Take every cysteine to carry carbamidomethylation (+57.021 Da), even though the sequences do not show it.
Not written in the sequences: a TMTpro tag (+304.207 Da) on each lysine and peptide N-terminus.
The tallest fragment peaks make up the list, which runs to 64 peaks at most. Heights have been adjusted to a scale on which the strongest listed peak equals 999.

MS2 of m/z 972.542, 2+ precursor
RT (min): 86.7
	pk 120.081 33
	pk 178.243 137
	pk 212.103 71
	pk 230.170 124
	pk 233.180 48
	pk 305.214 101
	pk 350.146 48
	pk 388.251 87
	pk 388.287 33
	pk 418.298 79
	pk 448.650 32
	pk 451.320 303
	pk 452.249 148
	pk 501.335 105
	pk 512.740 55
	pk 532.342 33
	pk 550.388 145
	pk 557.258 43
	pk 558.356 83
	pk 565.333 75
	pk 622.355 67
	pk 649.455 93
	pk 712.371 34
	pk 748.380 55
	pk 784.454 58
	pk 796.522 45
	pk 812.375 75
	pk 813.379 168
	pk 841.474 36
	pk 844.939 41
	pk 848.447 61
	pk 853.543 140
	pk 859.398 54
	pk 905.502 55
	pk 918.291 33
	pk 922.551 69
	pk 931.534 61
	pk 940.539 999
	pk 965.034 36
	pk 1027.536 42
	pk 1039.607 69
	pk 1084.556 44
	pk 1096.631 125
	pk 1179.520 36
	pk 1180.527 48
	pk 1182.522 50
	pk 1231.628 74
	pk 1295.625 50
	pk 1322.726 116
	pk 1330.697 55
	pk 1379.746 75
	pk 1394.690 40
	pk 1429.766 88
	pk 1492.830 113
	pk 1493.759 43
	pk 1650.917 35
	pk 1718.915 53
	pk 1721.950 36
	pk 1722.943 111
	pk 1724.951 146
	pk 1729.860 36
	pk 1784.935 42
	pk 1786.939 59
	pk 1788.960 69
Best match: M(ox)LGPEGGEGFVVK
Estimated probability: 99%
Lower-ranked matches: none
Chemical formula: C75[13C]14H144N16[15N]4O25S
Matched intensity: 61%
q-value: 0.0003
Source protein: Heterogeneous nuclear ribonucleoprotein F (HNRNPF, P52597)
Peak identities: 120.081 (imm F); 305.214 (intact tag); 451.320 (y1); 452.249 (b1); 501.335 (b2-CH4SO); 550.388 (y2); 558.356 (b3-CH4SO); 565.333 (b2); 622.355 (b3); 649.455 (y3); 784.454 (b5-CH4SO); 796.522 (y4); 841.474 (b6-CH4SO); 848.447 (b5); 853.543 (y5); 940.539 (p-CH4SO++); 1027.536 (b8-CH4SO); 1039.607 (y7); 1084.556 (b9-CH4SO); 1096.631 (y8); 1231.628 (b10-CH4SO); 1295.625 (b10); 1322.726 (y10); 1330.697 (b11-CH4SO); 1379.746 (y11); 1394.690 (b11); 1429.766 (b12-CH4SO); 1492.830 (y12); 1493.759 (b12)

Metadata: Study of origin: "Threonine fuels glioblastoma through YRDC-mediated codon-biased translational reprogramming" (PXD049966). Sample: Homo sapiens. The sample: strain: GSC456; material: glioblastoma stem cells; health: glioblastoma; fraction: 04. The protease used was trypsin. Instrument and fragmentation method: Orbitrap Fusion Lumos, HCD.